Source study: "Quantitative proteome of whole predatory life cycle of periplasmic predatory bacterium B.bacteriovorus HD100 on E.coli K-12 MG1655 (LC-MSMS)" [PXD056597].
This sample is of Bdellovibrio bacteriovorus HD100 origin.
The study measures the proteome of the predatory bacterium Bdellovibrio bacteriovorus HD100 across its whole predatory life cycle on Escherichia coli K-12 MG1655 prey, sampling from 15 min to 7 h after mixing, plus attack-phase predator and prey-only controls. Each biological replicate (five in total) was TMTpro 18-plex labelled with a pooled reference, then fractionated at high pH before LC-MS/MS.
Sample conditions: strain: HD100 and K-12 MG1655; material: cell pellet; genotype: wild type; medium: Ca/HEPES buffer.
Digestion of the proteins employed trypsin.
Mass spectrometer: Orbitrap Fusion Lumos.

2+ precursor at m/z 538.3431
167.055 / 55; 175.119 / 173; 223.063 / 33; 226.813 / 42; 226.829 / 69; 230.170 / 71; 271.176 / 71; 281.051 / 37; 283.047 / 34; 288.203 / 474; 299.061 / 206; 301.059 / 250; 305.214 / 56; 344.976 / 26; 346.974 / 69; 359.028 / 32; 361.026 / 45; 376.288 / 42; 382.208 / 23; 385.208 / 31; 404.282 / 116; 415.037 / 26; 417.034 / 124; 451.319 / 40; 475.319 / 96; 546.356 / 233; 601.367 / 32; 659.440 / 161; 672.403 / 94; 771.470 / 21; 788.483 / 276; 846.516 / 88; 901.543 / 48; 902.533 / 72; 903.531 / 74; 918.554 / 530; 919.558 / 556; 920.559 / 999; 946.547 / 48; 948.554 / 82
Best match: (tmtpro)-VAAIEIR [very strong, 98%]
Formula: C42[13C]7H87N11[15N]2O13
Precursor mass error: -0.5 ppm
Matched intensity: 33%
Bond coverage: 6 of 6
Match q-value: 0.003
Protein match: Bdellovibrio beta-sandwich domain-containing protein (Bd1045, Q6MP23)
Organism: Bdellovibrio bacteriovorus
Labelled peaks:
167.055 / 55 unassigned; 175.119 / 173 y_1; 223.063 / 33 unassigned; 226.813 / 42 unassigned; 226.829 / 69 unassigned; 230.170 / 71 unassigned; 271.176 / 71 y_2-NH3; 281.051 / 37 unassigned; 283.047 / 34 unassigned; 288.203 / 474 y_2; 299.061 / 206 unassigned; 301.059 / 250 unassigned; 305.214 / 56 whole tag; 344.976 / 26 unassigned; 346.974 / 69 unassigned; 359.028 / 32 unassigned; 361.026 / 45 unassigned; 376.288 / 42 a_1; 382.208 / 23 unassigned; 385.208 / 31 AAIE internal; 404.282 / 116 b_1; 415.037 / 26 unassigned; 417.034 / 124 unassigned; 451.319 / 40 unassigned; 475.319 / 96 b_2; 546.356 / 233 b_3; 601.367 / 32 y_5; 659.440 / 161 b_4; 672.403 / 94 y_6; 771.470 / 21 unassigned; 788.483 / 276 b_5; 846.516 / 88 unassigned; 901.543 / 48 unassigned; 902.533 / 72 unassigned; 903.531 / 74 unassigned; 918.554 / 530 unassigned; 919.558 / 556 unassigned; 920.559 / 999 unassigned; 946.547 / 48 unassigned; 948.554 / 82 unassigned